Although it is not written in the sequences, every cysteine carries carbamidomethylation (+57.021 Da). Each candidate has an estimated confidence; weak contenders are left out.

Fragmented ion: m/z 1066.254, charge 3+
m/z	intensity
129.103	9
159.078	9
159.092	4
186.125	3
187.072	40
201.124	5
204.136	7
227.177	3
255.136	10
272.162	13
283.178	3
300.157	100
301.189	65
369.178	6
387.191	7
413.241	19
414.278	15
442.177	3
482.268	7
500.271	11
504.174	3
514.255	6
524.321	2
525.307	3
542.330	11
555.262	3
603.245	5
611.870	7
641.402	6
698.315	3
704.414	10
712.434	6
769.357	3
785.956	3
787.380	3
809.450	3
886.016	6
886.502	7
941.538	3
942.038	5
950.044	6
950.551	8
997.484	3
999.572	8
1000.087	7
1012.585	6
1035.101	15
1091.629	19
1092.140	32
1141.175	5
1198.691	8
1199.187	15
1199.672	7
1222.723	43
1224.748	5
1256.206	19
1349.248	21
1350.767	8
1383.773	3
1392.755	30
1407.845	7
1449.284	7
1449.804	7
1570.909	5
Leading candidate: DALLSWDDVLAVQSLYGKPLGGSVAVQLPGK
Confidence in the match: very high, 99%
Monoisotopic mass: 3195.7180 Da
Cleavages seen: 22 of 30
Taxon: Homo sapiens
Observed mass: 3195.740 Da
What each peak is:
129.103 → y1-H2O
159.078 → a2
159.092 → imm(W)
186.125 → y2-H2O
187.072 → b2
201.124 → int LS
204.136 → y2
227.177 → int LL
272.162 → a3
283.178 → y3-H2O
300.157 → b3
301.189 → y3
413.241 → b4
414.278 → y4
482.268 → b5-H2O
500.271 → b5
504.174 → int SWDD
525.307 → y5-NH3
542.330 → y5
611.870 → y13++
641.402 → y6
704.414 → y15++
712.434 → y7
785.956 → y16++
886.016 → y18++
941.538 → y19-NH3++
942.038 → y19-NH3++ 13C
950.044 → y19++
950.551 → y19++ 13C
997.484 → b9-H2O
999.572 → y20++
1012.585 → y11
1035.101 → y21++
1091.629 → y22++
1092.140 → y22++ 13C
1141.175 → y23++
1198.691 → y24++
1199.187 → y24++ 13C
1222.723 → y13
1256.206 → y25++
1349.248 → y26++
1383.773 → y27-H2O++
1392.755 → y27++
1407.845 → y15
1449.284 → y28++
1570.909 → y16

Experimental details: Material from Homo sapiens was analysed. Cleaved with trypsin. The fragmentation method was HCD.